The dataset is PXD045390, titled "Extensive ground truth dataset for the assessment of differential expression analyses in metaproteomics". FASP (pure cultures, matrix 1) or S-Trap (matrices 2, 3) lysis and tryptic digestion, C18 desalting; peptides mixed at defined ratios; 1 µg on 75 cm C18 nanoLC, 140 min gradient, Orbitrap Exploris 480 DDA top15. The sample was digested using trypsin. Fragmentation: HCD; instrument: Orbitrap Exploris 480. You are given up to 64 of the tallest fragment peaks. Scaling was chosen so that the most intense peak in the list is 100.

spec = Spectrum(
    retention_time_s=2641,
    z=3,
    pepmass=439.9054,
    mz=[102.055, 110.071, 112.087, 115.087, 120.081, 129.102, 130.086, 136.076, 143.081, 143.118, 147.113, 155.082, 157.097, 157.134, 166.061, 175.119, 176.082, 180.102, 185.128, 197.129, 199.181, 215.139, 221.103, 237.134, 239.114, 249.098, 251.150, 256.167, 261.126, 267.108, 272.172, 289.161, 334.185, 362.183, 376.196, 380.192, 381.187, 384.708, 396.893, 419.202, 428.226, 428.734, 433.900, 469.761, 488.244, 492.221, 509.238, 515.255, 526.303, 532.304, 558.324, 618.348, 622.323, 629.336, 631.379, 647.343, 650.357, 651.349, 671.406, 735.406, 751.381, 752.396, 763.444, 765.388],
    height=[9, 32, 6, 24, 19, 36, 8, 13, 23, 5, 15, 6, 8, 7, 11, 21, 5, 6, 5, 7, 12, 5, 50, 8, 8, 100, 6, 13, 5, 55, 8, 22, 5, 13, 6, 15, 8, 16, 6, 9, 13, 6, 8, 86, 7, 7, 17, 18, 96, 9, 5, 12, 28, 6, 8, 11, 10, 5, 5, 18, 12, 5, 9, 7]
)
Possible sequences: {"EHLGLPRPENR": "99%"}
Molecular formula: C56H92N20O17 | Mass error: -0.4 ppm | Explained intensity: 54% | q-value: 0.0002 | Neutral mass: 1316.694 Da | Order not shown by the fragments: G4-L5, P8-E9
Fragment annotation: a1 102.055; immonium H 110.071; immonium R-NH3 112.087; y1 175.119; a2 239.114; b2-H2O 249.098; internal HL 251.150; b2 267.108; y2 289.161; b3-H2O 362.183; y6-NH3²⁺ 376.196; b3 380.192; y6²⁺ 384.708; y10³⁺ 396.893; b4-H2O 419.202; precursor-H2O³⁺ 433.900; y8²⁺ 469.761; y4 515.255; y9²⁺ 526.303; b6-H2O 629.336; b6 647.343; y6-NH3 751.381
Further peaks fit a co-eluting peptide: AALLQM[+15.9949]SK (2+, m/z 439.24): b2 143.081; y1 147.113; b3 256.167; y4 509.238; y5 622.323; y6 735.406